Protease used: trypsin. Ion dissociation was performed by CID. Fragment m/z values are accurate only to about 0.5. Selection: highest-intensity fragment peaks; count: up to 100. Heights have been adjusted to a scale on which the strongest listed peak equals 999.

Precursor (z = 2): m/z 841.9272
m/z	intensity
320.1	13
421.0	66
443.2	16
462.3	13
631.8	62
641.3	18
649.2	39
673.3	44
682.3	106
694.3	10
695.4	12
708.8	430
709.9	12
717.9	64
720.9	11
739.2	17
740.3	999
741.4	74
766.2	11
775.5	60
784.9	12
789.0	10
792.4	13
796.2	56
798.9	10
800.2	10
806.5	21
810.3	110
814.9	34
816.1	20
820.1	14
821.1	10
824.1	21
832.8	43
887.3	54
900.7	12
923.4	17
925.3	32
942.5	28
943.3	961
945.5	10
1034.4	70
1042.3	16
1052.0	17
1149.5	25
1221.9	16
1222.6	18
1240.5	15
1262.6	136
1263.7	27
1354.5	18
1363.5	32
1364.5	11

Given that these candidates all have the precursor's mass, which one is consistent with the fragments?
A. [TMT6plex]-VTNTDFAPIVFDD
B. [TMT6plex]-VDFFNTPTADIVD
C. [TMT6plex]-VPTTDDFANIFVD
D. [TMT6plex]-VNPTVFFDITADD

Selected: D, [TMT6plex]-VNPTVFFDITADD.

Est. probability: 99%
Fragment annotation: 740.3 [b5]; 943.3 [y8]; 1262.6 [b9]; 741.4 [b5 iso1]; 1034.4 [b7]; 421.0 [y4]; 796.2 [y7]; 887.3 [b6]; 832.8 [parent-H2O(2+)]; 649.2 [y6]; 925.3 [y8-H2O]; 1363.5 [b10]; 1263.7 [b9 iso1]; 1149.5 [b8]; 1364.5 [b10 iso1]